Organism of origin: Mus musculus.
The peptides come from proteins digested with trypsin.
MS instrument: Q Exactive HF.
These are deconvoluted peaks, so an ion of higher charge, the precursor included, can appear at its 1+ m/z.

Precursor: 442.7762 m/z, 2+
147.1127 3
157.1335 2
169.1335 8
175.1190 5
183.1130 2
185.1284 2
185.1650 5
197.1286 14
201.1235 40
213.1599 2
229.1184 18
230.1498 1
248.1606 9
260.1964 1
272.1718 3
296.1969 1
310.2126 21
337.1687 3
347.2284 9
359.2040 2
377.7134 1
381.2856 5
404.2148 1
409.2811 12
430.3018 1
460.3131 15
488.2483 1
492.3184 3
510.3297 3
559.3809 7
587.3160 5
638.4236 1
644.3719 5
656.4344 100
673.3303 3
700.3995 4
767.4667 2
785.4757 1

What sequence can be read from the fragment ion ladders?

The precursor ion at m/z 442.7762 carries charge 2+, so its neutral mass is 883.538 Da.

y-ion ladder, read starting at the C-terminus, from H2O plus a proton (19.018):
y1 147.1127: +128.0949 = K
y2 248.1606: +101.0479 = T
y3 347.2284: +99.0678 = V
y4 460.3131: +113.0847 = L/I
y5 559.3809: +99.0678 = V
y6 656.4344: +97.0535 = P
y7 785.4757: +129.0413 = E
Going from the last y ion to the whole peptide (MH+): 99.07 = V

The match is VEPVLVTK (calculated mass 883.538 Da). The steps do not tell L from I, so the letters chosen there are not shown by the ladders.

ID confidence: confident, 99%
Peak annotations:
656.4344  y6
201.1235  a2
310.2126  int PVL
229.1184  b2
460.3131  y4
197.1286  int PV
409.2811  int PVLV
347.2284  y3
248.1606  y2
169.1335  int PV-CO
559.3809  y5
185.1650  int VL-CO
147.1127  y1
510.3297  int PVLVT
213.1599  int VL
767.4667  y7-H2O
230.1498  y2-H2O
785.4757  y7
638.4236  y6-H2O